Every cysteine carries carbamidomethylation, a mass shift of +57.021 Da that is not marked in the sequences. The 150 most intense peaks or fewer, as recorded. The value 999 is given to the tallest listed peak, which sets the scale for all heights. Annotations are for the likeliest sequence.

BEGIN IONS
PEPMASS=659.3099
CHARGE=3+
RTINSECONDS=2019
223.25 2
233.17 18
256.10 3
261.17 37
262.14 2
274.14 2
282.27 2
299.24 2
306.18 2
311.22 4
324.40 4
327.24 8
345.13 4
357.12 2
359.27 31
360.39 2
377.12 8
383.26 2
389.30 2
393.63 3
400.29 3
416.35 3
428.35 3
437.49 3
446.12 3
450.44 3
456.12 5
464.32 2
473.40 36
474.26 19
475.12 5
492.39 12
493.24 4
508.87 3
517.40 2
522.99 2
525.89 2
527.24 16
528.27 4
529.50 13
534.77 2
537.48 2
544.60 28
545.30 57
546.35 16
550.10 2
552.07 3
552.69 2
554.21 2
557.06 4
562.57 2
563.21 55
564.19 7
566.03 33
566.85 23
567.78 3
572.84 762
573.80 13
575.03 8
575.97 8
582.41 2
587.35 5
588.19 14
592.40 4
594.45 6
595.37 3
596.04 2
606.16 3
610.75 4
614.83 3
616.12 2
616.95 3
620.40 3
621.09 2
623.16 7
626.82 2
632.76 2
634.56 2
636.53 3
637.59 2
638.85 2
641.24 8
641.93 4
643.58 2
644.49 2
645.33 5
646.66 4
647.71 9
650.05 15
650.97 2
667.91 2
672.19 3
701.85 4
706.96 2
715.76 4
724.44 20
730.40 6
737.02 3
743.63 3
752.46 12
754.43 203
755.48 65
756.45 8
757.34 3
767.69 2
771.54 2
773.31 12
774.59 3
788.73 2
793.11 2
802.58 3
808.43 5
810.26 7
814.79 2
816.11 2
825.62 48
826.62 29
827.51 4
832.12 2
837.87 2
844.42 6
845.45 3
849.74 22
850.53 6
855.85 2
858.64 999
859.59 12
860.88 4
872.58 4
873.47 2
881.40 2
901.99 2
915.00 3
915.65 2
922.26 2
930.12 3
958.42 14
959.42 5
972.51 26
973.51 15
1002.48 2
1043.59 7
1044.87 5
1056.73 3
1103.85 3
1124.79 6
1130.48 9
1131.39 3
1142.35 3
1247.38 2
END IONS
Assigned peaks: y11 2+ = 563.21 | y16 2+ = 858.64 | y16 3+ = 572.84 | b2 +FL = 261.17 | b4 +PD = 473.40 | b13 2+ = 724.44
Possible sequences:
* FLPDYTDGHEASNPSGLR (90%)
PTMs: none | Formula: C86H126N24O30 | Calculated monoisotopic mass: 1974.9072 Da | Error: +0.4 ppm | Residues whose order the peaks leave open: F1-L2, P3-D4, Y5-D7, G8-N13, P14-R18

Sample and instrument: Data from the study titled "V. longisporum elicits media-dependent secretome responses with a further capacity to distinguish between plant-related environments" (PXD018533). Sample from Verticillium longisporum. Recorded for this sample: strain: Vl43; material: culture supernatant (exoproteome); medium: simulated xylem medium; time: 4 days in test medium after 4 days pre-culture. The peptides result from digestion with trypsin. The spectra come from LTQ Orbitrap Velos, and fragmentation was by CID. MS2 resolution: low (0.5 m/z tolerance).